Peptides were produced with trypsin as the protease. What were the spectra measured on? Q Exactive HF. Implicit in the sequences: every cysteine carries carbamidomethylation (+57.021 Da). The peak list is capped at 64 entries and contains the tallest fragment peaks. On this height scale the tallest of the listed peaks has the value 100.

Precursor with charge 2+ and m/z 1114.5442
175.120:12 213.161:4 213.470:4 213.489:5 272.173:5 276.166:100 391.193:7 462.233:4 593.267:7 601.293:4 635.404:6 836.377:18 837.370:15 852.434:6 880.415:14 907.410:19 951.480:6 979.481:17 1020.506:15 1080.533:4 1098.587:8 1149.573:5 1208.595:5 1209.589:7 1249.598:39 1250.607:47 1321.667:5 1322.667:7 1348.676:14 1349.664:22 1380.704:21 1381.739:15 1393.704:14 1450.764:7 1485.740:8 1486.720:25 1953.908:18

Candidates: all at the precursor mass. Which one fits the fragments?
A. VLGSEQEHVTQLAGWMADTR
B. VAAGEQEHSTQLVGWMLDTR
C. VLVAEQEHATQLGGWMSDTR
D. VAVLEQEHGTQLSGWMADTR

Answer: A
Matches among the b and y ions: 17 for A, 3 for B, 4 for C and 6 for D.

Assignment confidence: very high, 99%
Assigned peaks: y1 = 175.120, y2 = 276.166, y3 = 391.193, y4 = 462.233, y5 = 593.267, y7 = 836.377, y8 = 907.410, y9 = 1020.506, y11 = 1249.598, y12 = 1348.676, y13 = 1485.740, b2 = 213.161, b8 = 880.415, b9 = 979.481, b10 = 1080.533, b11 = 1208.595, b12 = 1321.667, b11 M+1 = 1209.589, y11 M+1 = 1250.607, b12 M+1 = 1322.667